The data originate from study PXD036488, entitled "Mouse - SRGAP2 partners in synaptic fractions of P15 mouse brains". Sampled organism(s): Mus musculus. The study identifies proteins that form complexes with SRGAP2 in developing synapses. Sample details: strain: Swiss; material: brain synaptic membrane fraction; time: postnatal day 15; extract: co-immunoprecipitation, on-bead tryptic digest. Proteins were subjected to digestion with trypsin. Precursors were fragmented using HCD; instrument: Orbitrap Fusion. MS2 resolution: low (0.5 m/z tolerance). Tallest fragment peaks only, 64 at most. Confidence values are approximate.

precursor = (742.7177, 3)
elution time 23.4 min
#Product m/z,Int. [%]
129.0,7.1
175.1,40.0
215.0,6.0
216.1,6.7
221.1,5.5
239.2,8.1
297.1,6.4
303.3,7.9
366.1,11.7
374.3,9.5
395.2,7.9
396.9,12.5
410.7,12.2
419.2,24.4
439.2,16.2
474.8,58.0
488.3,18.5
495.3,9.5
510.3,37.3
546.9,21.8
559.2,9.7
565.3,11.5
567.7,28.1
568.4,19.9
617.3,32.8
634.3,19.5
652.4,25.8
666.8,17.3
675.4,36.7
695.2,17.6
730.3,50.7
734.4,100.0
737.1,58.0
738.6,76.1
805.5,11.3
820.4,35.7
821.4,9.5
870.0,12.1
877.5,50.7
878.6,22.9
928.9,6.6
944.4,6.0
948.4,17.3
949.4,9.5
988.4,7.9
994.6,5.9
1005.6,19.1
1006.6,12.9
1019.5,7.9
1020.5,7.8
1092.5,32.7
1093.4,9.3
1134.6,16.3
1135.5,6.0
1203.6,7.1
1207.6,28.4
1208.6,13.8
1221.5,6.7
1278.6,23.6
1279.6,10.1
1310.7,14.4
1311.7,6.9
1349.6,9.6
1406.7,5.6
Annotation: 175.1 = y1 | 221.1 = b2-H2O | 239.2 = b2 | 303.3 = y2 | 374.3 = y3 | 395.2 = b3 | 410.7 = b8²⁺ | 439.2 = y7²⁺ | 474.8 = b9²⁺ | 488.3 = y4 | 510.3 = b10²⁺ | 546.9 = y9²⁺ | 559.2 = b11-NH3²⁺ or b11-H2O²⁺ | 565.3 = b5 | 567.7 = b11²⁺ | 617.3 = y5 | 634.3 = b6-H2O | 652.4 = b6 | 666.8 = b13-NH3²⁺ or b13-H2O²⁺ | 675.4 = b13²⁺ | 730.3 = y6 | 805.5 = b15²⁺ | 820.4 = b8 | 821.4 = b8 13C | 870.0 = b16²⁺ | 877.5 = y7 | 878.6 = y7 13C | 948.4 = b9 | 949.4 = b9 13C | 994.6 = y18²⁺ | 1005.6 = y8 | 1006.6 = y8 13C | 1019.5 = b10 | 1092.5 = y9 | 1093.4 = y9 13C | 1134.6 = b11 | 1135.5 = b11 13C | 1203.6 = b12-H2O | 1207.6 = y10 | 1208.6 = y10 13C | 1221.5 = b12 | 1278.6 = y11 | 1279.6 = y11 13C | 1349.6 = b13 | 1406.7 = y12
Ranking:
#1 THRGLSPAQADSQFLENAKR - 99%
Formula: C94H152N32O31; Calculated mass: 2225.1301 Da; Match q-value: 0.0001; Protein: Band 4.1-like protein 2 (Epb41l2, O70318); Location: 374-393; Order not fixed by the main ion series: T1-H2, G4-L5, P7-A8